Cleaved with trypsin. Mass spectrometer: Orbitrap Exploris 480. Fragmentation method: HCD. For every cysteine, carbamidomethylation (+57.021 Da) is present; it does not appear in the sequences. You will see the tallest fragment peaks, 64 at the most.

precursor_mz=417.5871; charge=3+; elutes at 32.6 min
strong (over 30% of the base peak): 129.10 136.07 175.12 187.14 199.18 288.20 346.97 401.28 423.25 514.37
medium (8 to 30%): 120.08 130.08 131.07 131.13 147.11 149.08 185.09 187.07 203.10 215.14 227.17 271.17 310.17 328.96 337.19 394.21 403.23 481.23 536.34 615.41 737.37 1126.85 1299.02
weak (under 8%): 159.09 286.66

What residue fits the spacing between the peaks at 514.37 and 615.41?
The spacing of 101.04 matches threonine (T), whose residue mass is 101.05.

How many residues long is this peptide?
It contains 10 residues.

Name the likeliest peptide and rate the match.
1. KKYSETLILR | confident, 99%

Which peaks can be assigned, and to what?
129.10 = b2 2+, 136.07 = imm(Y), 175.12 = y1, 187.14 = int TL-CO, 199.18 = int LI-CO, 215.14 = int TL, 227.17 = int LI, 271.17 = y2-NH3, 288.20 = y2, 401.28 = y3, 403.23 = b3-NH3, 514.37 = y4, 615.41 = y5, 737.37 = b6